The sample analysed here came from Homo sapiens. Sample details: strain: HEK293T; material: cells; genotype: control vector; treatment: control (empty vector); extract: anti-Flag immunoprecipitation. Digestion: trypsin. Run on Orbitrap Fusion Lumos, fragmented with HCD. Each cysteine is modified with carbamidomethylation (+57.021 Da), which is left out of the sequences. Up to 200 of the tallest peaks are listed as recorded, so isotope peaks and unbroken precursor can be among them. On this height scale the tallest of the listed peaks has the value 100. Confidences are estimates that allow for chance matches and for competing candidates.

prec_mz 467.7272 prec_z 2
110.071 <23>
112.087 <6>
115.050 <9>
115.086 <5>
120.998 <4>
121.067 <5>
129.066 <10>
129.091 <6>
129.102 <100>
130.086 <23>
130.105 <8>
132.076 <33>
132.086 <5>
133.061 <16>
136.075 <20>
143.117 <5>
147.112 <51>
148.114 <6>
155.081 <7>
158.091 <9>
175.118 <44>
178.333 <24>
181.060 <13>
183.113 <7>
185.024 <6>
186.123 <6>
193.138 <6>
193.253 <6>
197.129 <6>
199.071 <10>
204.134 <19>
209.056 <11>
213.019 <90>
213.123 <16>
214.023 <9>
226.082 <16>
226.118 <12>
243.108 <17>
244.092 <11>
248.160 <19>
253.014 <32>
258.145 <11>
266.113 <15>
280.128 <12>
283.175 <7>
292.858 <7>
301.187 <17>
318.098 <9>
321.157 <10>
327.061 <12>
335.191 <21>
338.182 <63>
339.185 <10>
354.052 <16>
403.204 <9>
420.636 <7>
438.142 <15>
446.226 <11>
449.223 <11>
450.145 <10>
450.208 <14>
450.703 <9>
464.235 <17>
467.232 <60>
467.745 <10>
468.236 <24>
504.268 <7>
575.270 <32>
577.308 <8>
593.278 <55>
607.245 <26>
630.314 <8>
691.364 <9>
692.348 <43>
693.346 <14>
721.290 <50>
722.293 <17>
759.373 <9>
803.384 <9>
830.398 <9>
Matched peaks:
129.102 y1-H2O
130.086 y1-NH3
130.105 y1-H2O 13C
147.112 y1
226.082 b2-NH3
243.108 b2
248.160 y2
335.191 y3
446.226 y4-H2O
464.235 y4
575.270 y5-H2O
593.278 y5
692.348 y6
693.346 y6 13C
803.384 y7-NH3
Match: NQVEESTK - 0.99
Modifications: none; Elemental formula: C37H63N11O17; Calculated mass: 933.4403 Da; Share of listed intensity explained: 30%; Backbone bonds with an ion: 6 of 7; Organism: Homo sapiens; Residues whose order the peaks leave open: N1-Q2